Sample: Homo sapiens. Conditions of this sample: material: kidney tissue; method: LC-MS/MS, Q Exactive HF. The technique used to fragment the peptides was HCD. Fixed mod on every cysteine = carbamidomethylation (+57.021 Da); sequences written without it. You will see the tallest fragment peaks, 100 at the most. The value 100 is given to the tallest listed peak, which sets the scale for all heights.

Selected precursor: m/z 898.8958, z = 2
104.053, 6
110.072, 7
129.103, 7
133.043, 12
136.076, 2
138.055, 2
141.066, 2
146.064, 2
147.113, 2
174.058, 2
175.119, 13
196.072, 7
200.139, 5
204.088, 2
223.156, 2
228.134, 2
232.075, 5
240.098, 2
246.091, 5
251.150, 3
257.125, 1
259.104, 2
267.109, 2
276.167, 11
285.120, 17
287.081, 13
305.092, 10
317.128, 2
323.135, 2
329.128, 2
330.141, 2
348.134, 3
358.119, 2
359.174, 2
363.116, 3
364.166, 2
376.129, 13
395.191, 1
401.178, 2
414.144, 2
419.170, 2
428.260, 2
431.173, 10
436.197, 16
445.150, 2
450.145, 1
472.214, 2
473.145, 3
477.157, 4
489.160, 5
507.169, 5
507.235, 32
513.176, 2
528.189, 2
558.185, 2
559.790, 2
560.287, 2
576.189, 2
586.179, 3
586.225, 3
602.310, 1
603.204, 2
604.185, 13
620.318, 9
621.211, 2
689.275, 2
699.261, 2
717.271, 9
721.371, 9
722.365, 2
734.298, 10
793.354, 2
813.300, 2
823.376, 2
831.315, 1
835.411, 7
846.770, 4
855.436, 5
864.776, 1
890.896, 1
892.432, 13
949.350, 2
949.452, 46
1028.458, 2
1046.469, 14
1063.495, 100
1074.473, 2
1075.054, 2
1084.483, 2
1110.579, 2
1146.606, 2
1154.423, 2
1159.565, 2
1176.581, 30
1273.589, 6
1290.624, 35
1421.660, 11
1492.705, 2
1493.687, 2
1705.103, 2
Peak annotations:
  175.12 y1 +R
  276.17 y2 +T
  436.20 y3 +C
  507.24 y4 +A
  620.32 y5 +L
  721.37 y6 +T
  835.41 y7 +N
  892.43 y8 +G
  949.45 y9 +G
  1063.50 y10 +N
  1176.58 y11 +I
  1290.62 y12 +N
  1421.66 y13 +M
  1492.71 y14 +A
  305.09 b3 +GSC
  376.13 b4 +A
  507.17 b5 +M
  621.21 b6 +N
  734.30 b7 +I
  419.17 y3-NH3
  602.31 y5-H2O
  1046.47 y10-NH3
  1273.59 y12-NH3
  287.08 b3-H2O
  358.12 b4-H2O
  489.16 b5-H2O
  603.20 b6-H2O
  604.19 b6-NH3
  717.27 b7-NH3
  831.32 b8-NH3
  348.13 a4
  200.14 internal-NI-CO
  228.13 internal-NI
  232.08 internal-CA
  246.09 internal-MN
  317.13 internal-AMN
  330.14 internal-GGNT
  359.17 internal-MNI
  363.12 internal-CAM
  450.15 internal-SCAM
  477.16 internal-CAMN
  104.05 imm M
  133.04 imm C(cam)
Best candidate: GSCAMNINGGNTLACTR, 99%
Molecular formula: C68H117N25O26S3
Calculated mass: 1795.7764 Da
Error: +0.4 ppm
Intensity explained: 76%
Taxon: Homo sapiens
Order not shown by the fragments: G1-C3